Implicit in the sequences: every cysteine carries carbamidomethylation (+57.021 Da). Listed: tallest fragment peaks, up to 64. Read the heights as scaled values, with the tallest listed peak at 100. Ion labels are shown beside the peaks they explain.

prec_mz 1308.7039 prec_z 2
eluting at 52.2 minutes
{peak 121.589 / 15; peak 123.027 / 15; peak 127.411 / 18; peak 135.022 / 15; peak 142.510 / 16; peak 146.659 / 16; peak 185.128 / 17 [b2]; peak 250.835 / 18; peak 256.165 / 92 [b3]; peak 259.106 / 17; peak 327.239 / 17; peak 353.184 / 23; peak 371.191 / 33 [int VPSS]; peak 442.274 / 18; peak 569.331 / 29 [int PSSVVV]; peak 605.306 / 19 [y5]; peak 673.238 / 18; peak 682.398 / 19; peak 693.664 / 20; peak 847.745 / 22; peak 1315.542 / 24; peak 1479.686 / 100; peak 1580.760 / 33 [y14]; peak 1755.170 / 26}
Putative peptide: IAAVPSSVVVLTPETFDSVVLDETK (confidence 0.60) / other (confidence 0.40)
Observed mass: 2615.393 Da

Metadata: The specimen is from Oryza sativa. Sample conditions: material: etiolated seedlings; treatment: ethylene; dose: 10 μL/L; time: 8 h ethylene, 2-day-old seedlings; extract: GFP-Trap immunoprecipitation. Digested with trypsin. MS instrument: Q Exactive.